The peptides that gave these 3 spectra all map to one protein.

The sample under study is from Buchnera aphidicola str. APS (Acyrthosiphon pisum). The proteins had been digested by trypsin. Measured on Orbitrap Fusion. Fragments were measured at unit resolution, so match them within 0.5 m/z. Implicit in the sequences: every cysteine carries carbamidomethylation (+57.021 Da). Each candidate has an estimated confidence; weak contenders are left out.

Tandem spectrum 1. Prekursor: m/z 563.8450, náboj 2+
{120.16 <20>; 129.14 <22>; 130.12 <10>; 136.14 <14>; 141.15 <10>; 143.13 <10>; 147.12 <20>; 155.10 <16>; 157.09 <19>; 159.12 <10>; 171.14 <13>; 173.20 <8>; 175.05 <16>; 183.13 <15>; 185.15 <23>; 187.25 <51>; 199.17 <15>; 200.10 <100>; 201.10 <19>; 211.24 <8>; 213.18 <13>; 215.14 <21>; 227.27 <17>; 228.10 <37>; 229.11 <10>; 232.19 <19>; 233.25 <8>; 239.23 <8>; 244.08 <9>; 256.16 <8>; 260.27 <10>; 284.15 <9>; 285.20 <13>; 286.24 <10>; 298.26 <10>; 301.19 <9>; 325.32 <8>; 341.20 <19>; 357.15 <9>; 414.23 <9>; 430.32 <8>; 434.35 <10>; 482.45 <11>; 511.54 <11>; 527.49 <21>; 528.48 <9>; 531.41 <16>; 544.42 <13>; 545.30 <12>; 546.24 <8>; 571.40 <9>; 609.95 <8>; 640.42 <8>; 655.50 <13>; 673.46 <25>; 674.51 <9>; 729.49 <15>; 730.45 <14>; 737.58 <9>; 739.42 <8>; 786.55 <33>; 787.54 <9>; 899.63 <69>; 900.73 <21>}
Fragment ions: 147.12: y1 +K; 260.27: y2 +L; 430.32: y4 +GI; 544.42: y5 +N; 673.46: y6 +E; 786.55: y7 +I; 899.63: y8 +L; 228.10: b2 +NI; 341.20: b3 +L; 129.14: y1-H2O; 211.24: b2-NH3; 200.10: a2; 674.51: y6 iso1; 787.54: y7 iso1; 900.73: y8 iso1
Potential peptides:
- NILIENGILK: 0.99

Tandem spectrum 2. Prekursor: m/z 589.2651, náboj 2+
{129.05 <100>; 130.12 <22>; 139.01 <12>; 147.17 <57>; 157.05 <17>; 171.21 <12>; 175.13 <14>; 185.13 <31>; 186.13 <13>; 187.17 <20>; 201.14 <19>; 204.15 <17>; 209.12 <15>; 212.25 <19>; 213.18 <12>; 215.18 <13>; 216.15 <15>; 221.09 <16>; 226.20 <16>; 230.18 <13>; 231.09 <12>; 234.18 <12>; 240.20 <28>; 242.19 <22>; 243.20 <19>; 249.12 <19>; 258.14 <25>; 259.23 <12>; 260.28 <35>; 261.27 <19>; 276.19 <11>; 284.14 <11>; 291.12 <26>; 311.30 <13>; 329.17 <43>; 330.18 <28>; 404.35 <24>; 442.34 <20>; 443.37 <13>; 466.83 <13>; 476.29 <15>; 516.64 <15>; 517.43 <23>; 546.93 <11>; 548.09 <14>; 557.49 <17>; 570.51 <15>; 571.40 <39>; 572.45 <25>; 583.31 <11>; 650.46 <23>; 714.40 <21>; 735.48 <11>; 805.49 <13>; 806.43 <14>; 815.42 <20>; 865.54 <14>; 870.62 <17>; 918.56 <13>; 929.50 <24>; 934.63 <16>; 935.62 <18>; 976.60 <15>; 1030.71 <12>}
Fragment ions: 147.17: y1 +K; 204.15: y2 +G; 291.12: y3 +S; 404.35: y4 +L; 276.19: y5 2+ +M(ox); 714.40: y6 +Y; 815.42: y7 +T; 929.50: y8 +N; 249.12: b2 +M(ox)T; 129.05: y1-H2O; 187.17: y2-NH3; 221.09: a2
Potential peptides:
- M(ox)TNTYM(ox)LSGK: 0.99

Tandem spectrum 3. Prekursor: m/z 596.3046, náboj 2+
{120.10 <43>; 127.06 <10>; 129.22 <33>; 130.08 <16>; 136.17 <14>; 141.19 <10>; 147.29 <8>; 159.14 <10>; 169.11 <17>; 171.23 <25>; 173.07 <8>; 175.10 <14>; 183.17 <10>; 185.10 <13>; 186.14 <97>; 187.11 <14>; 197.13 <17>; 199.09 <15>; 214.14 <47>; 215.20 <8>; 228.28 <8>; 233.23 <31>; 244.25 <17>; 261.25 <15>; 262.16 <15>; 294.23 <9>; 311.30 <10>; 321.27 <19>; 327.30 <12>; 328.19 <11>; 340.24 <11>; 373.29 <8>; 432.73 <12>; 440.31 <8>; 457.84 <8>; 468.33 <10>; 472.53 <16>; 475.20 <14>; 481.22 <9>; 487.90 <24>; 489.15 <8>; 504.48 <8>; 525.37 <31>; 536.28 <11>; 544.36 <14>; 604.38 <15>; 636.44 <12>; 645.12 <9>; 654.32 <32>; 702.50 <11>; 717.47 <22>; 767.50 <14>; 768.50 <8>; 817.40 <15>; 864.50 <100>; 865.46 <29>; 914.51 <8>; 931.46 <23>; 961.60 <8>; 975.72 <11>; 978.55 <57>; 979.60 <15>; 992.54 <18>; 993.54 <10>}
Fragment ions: 147.29: y1 +K; 321.27: y3 +SS; 468.33: y4 +F; 525.37: y5 +G; 654.32: y6 +E; 767.50: y7 +L; 864.50: y8 +P; 432.73: y8 2+; 978.55: y9 +N; 214.14: b2 +NV; 328.19: b3 +N; 129.22: y1-H2O; 961.60: y9-NH3; 197.13: b2-NH3; 186.14: a2; 120.10: imm F; 768.50: y7 iso1; 865.46: y8 iso1; 979.60: y9 iso1
Potential peptides:
- NVNPLEGFSSK: 0.99

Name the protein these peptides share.
Metalloprotease TldD homolog (tldD, P57478).

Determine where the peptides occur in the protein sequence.
NVNPLEGFSSK (122-132), NILIENGILK (323-332), MTNTYMLSGK (365-374).

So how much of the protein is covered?
6%, that is 31 of 483 residues.